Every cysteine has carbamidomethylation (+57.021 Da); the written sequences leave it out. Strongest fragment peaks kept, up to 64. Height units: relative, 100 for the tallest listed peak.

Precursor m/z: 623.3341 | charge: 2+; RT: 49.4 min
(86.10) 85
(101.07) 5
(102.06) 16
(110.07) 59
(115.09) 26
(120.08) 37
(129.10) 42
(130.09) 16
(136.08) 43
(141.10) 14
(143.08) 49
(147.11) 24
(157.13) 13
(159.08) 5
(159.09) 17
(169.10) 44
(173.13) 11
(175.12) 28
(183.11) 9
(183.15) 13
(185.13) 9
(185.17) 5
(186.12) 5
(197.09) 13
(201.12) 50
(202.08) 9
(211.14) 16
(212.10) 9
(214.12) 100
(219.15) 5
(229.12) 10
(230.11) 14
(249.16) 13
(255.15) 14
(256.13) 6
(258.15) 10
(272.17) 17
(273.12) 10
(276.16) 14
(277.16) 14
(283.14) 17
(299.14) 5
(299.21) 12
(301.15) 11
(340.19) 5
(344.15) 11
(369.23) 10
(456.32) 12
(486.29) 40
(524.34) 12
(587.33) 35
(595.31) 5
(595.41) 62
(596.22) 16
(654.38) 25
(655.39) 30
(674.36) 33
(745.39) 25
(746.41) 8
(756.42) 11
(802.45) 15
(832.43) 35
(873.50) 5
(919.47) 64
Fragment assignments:
- imm(L/I), 86.10
- a2, 115.09
- imm(F), 120.08
- b2, 143.08
- y1, 175.12
- a3, 186.12
- b3, 214.12
- y2-NH3, 255.15
- internal-ASP, 256.13
- y2, 272.17
- y5, 587.33
- y6, 674.36
- y8, 832.43
- y9, 919.47
Call: AAALSSASPAFPR
Reliability: 99%
Precursor error: +1.9 ppm; Intensity explained: 38%; From protein: C3H1-type domain-containing protein (BN1205_107870, V4YKS0); Location: 380-392; Observed mass: 1244.654 Da; Stretches of unproven order: S6-A7, P9-F11

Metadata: Organism: Toxoplasma gondii RH. Tachyzoites grown in HFF with 160 µM biotin for 18 h, lysed in RIPA; streptavidin magnetic bead capture, stringent washes, on-bead trypsin digestion; nanoLC-MS/MS on CSH C18 (2 h gradient), Q Exactive HF. Peptides were generated by digestion with trypsin.